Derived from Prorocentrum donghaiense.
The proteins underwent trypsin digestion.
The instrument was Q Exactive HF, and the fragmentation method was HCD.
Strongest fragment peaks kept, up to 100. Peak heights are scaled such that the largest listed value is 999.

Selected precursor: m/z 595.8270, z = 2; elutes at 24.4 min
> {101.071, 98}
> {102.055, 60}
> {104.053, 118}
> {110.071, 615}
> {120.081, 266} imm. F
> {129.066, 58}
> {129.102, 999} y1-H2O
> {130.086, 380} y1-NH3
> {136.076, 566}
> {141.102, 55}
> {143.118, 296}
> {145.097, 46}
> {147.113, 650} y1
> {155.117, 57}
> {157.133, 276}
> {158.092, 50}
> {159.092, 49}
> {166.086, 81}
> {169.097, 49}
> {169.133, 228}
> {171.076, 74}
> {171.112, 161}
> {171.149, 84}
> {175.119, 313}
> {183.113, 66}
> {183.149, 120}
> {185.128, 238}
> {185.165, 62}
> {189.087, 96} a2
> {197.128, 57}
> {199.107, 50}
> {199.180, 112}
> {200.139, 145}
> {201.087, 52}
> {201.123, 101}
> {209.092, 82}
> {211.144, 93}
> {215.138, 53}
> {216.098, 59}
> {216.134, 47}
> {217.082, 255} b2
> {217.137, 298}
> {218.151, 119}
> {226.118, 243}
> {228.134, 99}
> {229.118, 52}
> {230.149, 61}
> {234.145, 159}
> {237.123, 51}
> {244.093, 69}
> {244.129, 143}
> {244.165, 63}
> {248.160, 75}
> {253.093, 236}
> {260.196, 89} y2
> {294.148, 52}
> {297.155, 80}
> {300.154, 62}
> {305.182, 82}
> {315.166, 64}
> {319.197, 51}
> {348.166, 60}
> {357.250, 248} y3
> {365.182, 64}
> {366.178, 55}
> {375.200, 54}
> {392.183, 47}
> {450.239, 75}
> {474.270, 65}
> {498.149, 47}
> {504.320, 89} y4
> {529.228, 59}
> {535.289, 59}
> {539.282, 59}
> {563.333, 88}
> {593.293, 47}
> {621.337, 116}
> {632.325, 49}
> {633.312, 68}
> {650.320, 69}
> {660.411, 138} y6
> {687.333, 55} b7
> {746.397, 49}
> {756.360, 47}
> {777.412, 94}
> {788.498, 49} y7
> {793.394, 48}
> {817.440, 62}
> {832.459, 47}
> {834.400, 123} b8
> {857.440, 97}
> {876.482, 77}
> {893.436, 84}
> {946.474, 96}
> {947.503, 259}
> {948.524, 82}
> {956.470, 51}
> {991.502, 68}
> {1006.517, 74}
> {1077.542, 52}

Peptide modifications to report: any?
No reportable modification.

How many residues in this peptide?
11 residues.

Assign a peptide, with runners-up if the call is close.
TDADKGVFPLK
Assignment confidence: secure, 99%

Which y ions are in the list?
y1, y2, y3, y4, y6 and y7.

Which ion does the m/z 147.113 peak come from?
mz=147.113; ion=y1; description=the last residue (K), charge 1+